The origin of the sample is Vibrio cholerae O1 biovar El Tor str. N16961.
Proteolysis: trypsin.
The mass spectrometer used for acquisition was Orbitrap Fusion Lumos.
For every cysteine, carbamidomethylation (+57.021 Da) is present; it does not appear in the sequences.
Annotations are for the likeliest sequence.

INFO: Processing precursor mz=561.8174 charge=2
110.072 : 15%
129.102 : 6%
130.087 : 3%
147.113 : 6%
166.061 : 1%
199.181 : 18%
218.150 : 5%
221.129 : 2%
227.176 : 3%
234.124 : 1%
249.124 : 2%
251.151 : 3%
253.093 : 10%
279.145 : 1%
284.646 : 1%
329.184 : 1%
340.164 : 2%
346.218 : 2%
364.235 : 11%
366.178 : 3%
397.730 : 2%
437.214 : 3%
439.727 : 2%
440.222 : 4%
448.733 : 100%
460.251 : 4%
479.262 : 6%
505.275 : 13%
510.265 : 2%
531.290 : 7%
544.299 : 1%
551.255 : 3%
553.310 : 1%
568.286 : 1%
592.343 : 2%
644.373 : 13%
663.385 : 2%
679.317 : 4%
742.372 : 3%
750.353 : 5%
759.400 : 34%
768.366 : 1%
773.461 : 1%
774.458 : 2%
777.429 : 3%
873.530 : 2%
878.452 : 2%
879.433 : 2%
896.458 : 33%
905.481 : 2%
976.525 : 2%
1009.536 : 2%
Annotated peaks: 147.11 (y1+ +K), 218.15 (y2+ +A), 460.25 (y4+ +NQ), 531.29 (y5+ +A), 644.37 (y6+ +L), 759.40 (y7+ +D), 896.46 (y8+ +H), 448.73 (y8++), 1009.54 (y9+ +I), 505.28 (y9++), 227.18 (b2+ +II), 364.24 (b3+ +H), 479.26 (b4+ +D), 592.34 (b5+ +L), 663.39 (b6+ +A), 777.43 (b7+ +N), 905.48 (b8+ +Q), 976.53 (b9+ +A), 129.10 (y1-H2O+), 130.09 (y1-NH3+), 329.18 (y3-NH3+), 742.37 (y7-NH3+), 878.45 (y8-H2O+), 879.43 (y8-NH3+), 439.73 (y8-H2O++), 440.22 (y8-NH3++), 199.18 (a2+), 553.31 (precursor-NH3++), 251.15 (internal IH), 253.09 (internal HD), 366.18 (internal IHD), 437.21 (internal HDLA), 110.07 (imm. H)
Top hit: IIHDLANQAK - 0.99
Elemental formula: C49H83N15O15 | Matched intensity: 90% | Protein's organism: Vibrio cholerae | Observed mass: 1121.620 Da | Order not fixed by the main ion series: none